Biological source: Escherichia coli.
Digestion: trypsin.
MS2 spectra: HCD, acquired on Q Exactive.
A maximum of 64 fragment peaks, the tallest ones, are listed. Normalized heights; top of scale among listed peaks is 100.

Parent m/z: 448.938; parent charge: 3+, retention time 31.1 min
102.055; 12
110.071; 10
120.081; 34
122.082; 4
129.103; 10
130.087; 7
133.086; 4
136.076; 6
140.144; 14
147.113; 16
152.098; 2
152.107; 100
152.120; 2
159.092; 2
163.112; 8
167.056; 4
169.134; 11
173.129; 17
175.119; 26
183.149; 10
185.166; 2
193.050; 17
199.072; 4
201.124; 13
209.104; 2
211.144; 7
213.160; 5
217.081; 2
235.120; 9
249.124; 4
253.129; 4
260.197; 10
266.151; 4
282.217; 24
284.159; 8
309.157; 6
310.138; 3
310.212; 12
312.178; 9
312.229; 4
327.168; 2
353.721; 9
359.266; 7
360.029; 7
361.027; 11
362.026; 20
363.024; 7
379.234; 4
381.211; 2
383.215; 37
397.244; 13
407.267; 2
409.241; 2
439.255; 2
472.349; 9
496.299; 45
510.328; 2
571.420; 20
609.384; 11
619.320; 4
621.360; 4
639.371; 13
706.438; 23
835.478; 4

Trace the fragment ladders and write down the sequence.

Precursor m/z 448.938 at 3+ works out to 1343.792 Da neutral mass.

Reading the y ions from the C-terminus, with water plus a proton (19.018) as the start:
y1 175.119: +156.101 = R
y2 312.178: +137.059 = H
y3 383.215: +71.037 = A
y4 496.299: +113.084 = L/I
y5 609.384: +113.085 = L/I
y6 706.438: +97.054 = P
y7 835.478: +129.040 = E
MH+ minus the last y ion: 509.32 = residues not identified by this step

Beginning at a proton (1.007), read the b ions from the N-terminus:
b? 310.212: +309.205 = residues not identified by this step
b? 397.244: +87.032 = S
b? 510.328: +113.084 = L/I
b? 639.371: +129.043 = E

Together the steps give {309.205}SLEPLLAHR, with each open stretch written as its mass. I and L are not distinguished.

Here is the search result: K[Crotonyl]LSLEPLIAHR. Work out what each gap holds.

K[Crotonyl]L weighs 309.205, for the gap of 309.205.
The peptide's calculated mass is 1343.793 Da.

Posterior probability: 0.99
Ion assignments:
| m/z | ion |
|---|---|
| 102.055 | imm E |
| 110.071 | imm H |
| 169.134 | a1 |
| 175.119 | y1 |
| 282.217 | a2 |
| 310.212 | b2 |
| 312.178 | y2 |
| 353.721 | y6^2+ |
| 379.234 | b3-18 |
| 383.215 | y3 |
| 397.244 | b3 |
| 409.241 | y7-18^2+ |
| 496.299 | y4 |
| 510.328 | b4 |
| 609.384 | y5 |
| 621.360 | b5-18 |
| 639.371 | b5 |
| 706.438 | y6 |
| 835.478 | y7 |